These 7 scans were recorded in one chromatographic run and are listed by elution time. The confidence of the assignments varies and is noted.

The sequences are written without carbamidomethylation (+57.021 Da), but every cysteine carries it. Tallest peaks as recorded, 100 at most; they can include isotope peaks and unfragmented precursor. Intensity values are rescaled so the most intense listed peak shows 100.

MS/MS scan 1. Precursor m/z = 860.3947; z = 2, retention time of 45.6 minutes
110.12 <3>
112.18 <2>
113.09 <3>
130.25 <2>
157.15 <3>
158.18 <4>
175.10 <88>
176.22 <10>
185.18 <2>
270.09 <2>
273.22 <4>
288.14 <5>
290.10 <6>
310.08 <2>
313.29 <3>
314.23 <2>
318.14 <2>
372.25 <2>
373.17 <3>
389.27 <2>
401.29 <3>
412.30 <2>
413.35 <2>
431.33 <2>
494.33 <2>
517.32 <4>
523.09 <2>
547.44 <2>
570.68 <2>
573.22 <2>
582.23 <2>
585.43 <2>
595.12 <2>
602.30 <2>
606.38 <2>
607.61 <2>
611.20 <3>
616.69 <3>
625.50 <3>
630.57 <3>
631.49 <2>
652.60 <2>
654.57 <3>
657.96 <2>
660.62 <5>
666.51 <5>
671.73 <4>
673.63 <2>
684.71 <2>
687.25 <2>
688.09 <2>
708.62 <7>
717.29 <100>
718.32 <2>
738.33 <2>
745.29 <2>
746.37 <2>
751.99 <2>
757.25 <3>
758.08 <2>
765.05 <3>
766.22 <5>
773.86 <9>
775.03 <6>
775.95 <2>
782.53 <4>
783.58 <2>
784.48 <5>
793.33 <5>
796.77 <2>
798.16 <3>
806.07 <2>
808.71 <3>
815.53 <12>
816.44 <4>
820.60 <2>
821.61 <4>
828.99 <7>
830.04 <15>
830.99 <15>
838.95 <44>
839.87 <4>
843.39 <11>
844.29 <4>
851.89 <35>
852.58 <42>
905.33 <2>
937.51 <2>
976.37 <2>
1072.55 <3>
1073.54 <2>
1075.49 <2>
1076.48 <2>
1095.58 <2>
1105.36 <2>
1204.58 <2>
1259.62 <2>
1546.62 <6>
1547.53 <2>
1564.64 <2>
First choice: unknown
Measured neutral mass: 1718.775 Da

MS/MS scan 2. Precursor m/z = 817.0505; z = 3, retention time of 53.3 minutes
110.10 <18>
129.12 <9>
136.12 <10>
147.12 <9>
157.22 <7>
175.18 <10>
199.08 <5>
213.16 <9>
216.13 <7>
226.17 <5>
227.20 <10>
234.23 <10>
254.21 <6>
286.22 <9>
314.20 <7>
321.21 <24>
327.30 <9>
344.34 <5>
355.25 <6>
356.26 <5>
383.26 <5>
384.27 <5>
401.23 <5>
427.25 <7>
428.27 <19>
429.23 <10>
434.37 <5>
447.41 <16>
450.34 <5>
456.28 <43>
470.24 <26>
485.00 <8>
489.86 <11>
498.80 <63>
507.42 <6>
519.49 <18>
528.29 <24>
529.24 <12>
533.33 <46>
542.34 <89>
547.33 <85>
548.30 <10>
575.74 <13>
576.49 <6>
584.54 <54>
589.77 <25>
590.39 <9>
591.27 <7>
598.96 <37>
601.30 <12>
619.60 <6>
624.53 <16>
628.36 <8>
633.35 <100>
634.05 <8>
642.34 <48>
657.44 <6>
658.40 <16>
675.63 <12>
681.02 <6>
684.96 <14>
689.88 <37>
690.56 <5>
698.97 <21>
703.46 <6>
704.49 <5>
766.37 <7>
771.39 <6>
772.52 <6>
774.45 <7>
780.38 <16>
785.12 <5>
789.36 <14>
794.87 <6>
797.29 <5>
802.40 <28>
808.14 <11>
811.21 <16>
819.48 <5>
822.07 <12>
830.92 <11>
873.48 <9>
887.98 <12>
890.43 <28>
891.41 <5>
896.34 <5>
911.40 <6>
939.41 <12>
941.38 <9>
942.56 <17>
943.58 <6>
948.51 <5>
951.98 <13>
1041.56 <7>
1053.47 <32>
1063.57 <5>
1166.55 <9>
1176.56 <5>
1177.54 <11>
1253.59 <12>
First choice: RPTNDW[Dioxidation]HGSLSLYTNQPESSK (prob. 0.90)
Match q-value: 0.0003 | Measured neutral mass: 2448.130 Da
Identified fragments:
633.35,b11-H2O(2+)
542.34,b9(2+)
547.33,y5
498.80,b8(2+)
642.34,b11(2+)
689.88,b12-H2O(2+)
598.96,b10(2+)
1053.47,y9
890.43,y8
802.40,b6
470.24,b7(2+)
589.77,b10-H2O(2+)
321.21,y3
698.97,b12(2+)
110.10,imm. H
811.21,parent-H2O(3+)
780.38,b13(2+)
789.36,y7
951.98,b16(2+)
887.98,b15(2+)
1253.59,y11
939.41,b7
822.07,b14-H2O(2+)
830.92,b14(2+)
234.23,y2
548.30,y5+i
136.12,imm. Y
129.12,a1 or y1-H2O
147.12,y1
327.30,a3
1166.55,y10
873.48,y8-NH3
216.13,y2-H2O
911.40,a7
657.44,y6-H2O
355.25,b3
254.21,b2
891.41,y8+i
450.34,y4

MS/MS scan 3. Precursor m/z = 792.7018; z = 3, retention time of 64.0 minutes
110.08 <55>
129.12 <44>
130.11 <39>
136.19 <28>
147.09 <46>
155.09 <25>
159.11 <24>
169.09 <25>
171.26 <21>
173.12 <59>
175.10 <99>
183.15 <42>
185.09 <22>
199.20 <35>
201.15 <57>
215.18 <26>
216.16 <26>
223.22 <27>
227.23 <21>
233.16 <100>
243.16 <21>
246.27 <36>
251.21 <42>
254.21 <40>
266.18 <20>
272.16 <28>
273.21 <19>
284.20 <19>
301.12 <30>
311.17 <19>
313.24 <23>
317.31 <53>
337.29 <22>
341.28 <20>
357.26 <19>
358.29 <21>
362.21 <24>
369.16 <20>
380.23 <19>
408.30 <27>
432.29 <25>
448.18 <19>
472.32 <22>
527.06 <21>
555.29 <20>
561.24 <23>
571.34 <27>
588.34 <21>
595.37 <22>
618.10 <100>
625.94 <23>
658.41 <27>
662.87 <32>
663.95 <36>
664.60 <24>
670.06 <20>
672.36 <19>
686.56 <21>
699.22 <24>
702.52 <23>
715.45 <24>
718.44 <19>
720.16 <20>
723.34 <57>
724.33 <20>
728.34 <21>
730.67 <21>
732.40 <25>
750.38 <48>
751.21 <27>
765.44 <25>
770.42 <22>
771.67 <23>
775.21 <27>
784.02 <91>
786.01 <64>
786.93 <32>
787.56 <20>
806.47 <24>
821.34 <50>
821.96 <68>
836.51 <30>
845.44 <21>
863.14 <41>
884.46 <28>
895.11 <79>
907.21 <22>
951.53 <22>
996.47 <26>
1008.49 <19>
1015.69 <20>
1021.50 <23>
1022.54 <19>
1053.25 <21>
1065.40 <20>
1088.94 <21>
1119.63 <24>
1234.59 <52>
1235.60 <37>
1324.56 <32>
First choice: LSANW[Oxidation]M[Oxidation]AAAGHPGEDAGLYDAVK (prob. 0.75)
Measured neutral mass: 2375.084 Da
Identified fragments:
618.10,y12(2+)
895.11,y18(2+)
786.01,y16(2+)
173.12,a2
201.15,b2
110.08,imm. H
317.31,y3
1234.59,y12
821.34,y17(2+)
750.38,y15(2+)
147.09,y1
129.12,y1-H2O
183.15,b2-H2O
254.21,b3-H2O
1235.60,y12+i
246.27,y2
836.51,y8
136.19,imm. Y
272.16,b3
765.44,y7
432.29,y4
159.11,y3(2+)
806.47,b16(2+) or b7
1021.50,b20-H2O(2+)
595.37,y5
951.53,y9
1053.25,y20(2+)
588.34,b5
686.56,y13(2+)
369.16,b4-NH3

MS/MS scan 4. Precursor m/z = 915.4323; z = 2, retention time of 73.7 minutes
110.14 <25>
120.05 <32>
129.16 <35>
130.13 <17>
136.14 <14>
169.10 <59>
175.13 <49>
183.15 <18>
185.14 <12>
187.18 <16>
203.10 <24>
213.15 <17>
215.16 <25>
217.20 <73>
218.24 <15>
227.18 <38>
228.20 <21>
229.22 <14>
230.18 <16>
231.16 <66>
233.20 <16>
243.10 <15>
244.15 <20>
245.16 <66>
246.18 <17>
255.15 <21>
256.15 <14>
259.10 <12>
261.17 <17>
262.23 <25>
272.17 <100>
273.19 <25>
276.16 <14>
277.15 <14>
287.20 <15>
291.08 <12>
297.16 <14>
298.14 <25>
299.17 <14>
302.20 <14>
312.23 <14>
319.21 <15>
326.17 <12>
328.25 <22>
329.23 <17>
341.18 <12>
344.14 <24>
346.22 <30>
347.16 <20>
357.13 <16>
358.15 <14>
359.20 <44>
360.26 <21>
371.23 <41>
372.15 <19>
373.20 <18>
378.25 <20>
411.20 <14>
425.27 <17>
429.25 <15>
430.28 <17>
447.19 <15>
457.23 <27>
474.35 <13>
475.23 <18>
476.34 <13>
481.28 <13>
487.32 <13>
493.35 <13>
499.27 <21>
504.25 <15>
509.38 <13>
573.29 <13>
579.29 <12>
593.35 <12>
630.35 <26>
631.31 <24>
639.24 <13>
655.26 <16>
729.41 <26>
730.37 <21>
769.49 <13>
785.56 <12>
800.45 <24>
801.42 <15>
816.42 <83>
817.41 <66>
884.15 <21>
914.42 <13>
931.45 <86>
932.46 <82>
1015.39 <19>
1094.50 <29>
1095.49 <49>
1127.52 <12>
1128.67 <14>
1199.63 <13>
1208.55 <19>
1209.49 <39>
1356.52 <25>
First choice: LMTEFNYN[Deamidated]SVMQVPR (prob. 0.85) or LMTEFNYNSVMQ[Deamidated]VPR (prob. 0.05)
The site of the modification is ambiguous.
Measured neutral mass: 1828.850 Da
Identified fragments, taking the likeliest candidate:
272.17,y2
931.45,y8
816.42,y7
217.20,a2
245.16,b2
175.13,y1
371.23,y3
227.18,b2-H2O
120.05,imm. F
346.22,b3
1094.50,y9
457.23,b4-H2O
729.41,y6
630.35,y5
328.25,b3-H2O
255.15,y2-NH3
499.27,y4
1208.55,y10
475.23,b4
447.19,a4
136.14,imm. Y
481.28,y4-H2O

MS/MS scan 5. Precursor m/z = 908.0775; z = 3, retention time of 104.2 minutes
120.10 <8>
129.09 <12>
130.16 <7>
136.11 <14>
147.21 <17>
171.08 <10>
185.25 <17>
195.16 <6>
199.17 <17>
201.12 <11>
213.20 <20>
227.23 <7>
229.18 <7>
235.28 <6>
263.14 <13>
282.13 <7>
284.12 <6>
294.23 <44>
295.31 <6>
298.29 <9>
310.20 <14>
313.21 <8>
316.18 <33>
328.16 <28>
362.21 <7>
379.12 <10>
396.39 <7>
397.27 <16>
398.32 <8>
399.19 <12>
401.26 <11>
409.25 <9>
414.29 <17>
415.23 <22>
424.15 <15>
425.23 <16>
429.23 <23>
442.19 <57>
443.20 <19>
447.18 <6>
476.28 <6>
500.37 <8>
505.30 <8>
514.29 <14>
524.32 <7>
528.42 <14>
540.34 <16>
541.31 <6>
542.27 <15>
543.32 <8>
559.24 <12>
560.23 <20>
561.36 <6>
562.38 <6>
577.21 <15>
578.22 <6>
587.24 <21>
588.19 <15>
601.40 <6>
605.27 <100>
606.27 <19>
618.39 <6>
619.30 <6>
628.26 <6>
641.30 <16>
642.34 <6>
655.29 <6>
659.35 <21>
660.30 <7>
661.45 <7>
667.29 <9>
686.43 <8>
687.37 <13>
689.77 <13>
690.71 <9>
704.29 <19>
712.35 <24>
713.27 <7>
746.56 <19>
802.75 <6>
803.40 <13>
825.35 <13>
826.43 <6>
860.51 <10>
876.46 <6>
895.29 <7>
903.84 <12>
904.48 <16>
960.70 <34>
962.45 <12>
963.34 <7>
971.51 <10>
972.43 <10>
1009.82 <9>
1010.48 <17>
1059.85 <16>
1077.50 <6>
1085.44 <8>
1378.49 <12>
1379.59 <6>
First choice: [Delta:H(2)C(2)]-EGDNYVVLSDILGDEDHLGDMDFK (prob. 0.85)
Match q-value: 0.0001 | Measured neutral mass: 2721.211 Da
Identified fragments:
605.27,b5
442.19,b4
294.23,y2
960.70,y17(2+)
328.16,b3
712.35,y6
587.24,b5-H2O
213.20,b2
606.27,b5+i
746.56,y13(2+)
443.20,b4+i
704.29,b6
147.21,y1
540.34,y4
1059.85,y19(2+)
424.15,b4-H2O
310.20,b3-H2O
136.11,imm. Y
825.35,y7
689.77,y12(2+)
803.40,b7
903.84,y16(2+)
1378.49,y12
962.45,y8
860.51,y15(2+)
409.25,y3
120.10,imm. F
713.27,y6+i
661.45,y11(2+)
963.34,y8+i
195.16,b2-H2O
541.31,y4+i
655.29,y5
1379.59,y12+i
826.43,y7+i
1077.50,y9

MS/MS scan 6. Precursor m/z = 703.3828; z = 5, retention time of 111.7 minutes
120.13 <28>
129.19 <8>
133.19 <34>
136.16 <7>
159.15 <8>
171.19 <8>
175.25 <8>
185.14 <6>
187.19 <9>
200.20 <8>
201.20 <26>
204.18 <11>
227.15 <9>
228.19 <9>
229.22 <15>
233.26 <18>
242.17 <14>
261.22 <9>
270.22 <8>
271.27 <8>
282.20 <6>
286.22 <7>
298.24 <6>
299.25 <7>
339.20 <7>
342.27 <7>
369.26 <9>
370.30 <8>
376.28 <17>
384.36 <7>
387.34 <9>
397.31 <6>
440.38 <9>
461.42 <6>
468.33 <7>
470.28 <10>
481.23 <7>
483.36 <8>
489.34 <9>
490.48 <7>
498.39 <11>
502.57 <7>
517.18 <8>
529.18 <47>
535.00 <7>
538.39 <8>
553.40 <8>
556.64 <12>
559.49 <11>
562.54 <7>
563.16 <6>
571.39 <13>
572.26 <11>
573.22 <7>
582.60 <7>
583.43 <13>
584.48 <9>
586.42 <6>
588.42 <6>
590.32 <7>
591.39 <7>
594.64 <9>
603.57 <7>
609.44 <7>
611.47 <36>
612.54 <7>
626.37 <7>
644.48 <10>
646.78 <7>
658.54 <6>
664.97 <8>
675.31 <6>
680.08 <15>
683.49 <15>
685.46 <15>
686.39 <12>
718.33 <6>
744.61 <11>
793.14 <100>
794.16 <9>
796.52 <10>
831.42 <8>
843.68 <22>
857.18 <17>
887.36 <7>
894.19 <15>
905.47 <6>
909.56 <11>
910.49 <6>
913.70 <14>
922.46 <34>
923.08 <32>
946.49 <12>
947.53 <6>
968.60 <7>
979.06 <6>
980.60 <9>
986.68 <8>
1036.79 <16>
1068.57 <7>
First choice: KVAAQIPN[Deamidated]GSTLFIDIGTTPEAVAHALLGHSNLR (prob. 0.85)
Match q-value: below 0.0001 | Measured neutral mass: 3511.878 Da
Identified fragments:
793.14,y15(2+)
611.47,b6
922.46,y18(2+)
120.13,imm. F
843.68,y16(2+) or y24-H2O(3+)
1036.79,y20(2+)
683.49,y6
894.19,y17(2+)
680.08,y13(2+)
583.43,a6
498.39,b5
559.49,y10(2+)
744.61,y14(2+)
909.56,y8
470.28,a5
796.52,y7
644.48,y12(2+)
980.60,y9
489.34,y4
175.25,y1
270.22,y2-H2O
200.20,a2
299.25,b3
612.54,b6+i
626.37,y5
1068.57,b11
481.23,b5-NH3
979.06,y19(2+)
282.20,b3-NH3
910.49,y8+i

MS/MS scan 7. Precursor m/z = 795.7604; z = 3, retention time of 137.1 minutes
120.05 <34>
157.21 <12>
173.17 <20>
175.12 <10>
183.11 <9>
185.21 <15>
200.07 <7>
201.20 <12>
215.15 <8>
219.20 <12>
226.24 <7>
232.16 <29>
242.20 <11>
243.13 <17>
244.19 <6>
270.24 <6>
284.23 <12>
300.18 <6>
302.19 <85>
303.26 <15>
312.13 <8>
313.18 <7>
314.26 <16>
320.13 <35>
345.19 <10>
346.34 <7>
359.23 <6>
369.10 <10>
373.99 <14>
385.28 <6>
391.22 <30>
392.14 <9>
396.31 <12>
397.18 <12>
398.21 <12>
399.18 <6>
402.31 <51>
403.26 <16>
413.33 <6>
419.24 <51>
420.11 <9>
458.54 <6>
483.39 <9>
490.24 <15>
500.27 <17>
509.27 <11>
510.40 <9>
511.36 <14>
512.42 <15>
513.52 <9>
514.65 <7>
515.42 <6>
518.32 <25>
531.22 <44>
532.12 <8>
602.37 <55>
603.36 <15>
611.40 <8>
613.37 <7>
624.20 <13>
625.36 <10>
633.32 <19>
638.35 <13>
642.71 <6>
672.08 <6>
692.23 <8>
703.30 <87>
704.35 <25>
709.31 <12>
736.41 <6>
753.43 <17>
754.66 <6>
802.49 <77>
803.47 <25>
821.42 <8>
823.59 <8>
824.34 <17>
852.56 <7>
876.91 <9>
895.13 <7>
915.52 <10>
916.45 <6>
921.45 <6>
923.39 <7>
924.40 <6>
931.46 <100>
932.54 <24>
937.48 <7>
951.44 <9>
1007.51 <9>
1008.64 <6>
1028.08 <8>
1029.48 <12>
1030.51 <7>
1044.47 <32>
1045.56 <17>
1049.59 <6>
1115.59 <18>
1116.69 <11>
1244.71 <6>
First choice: ATFVVDPQ[Deamidated]GIIQAIEVTAEGIGR (prob. 0.50) or ATFVVDPQGIIQ[Deamidated]AIEVTAEGIGR (prob. 0.40)
The site of the modification is ambiguous.
Measured neutral mass: 2384.259 Da
Identified fragments, taking the likeliest candidate:
931.46,y9
703.30,y7
802.49,y8
602.37,y6
419.24,b4
402.31,y4
531.22,y5
320.13,b3
120.05,imm. F
1044.47,y10
391.22,a4
232.16,y2
704.35,y7+i
803.47,y8+i
518.32,b5
932.54,y9+i
173.17,b2 or y3(2+)
633.32,b6
1115.59,y11
500.27,b5-H2O
1045.56,y10+i
403.26,y4+i
603.36,y6+i
1029.48,b10
1116.69,y11+i
175.12,y1
345.19,y3
876.91,y17(2+)
420.11,b4+i
532.12,y5+i
215.15,y2-NH3
613.37,y12-H2O(2+)
1030.51,b10+i
385.28,y4-NH3
916.45,b9

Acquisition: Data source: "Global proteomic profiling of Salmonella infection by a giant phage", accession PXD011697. Experimental condition: organism: Salmonella enterica serovar Typhimurium; material: cells; medium: M9CA medium with glucose. Proteolysis was carried out with trypsin. MS instrument: Orbitrap Fusion Lumos. Fragment tolerance: 0.5 m/z.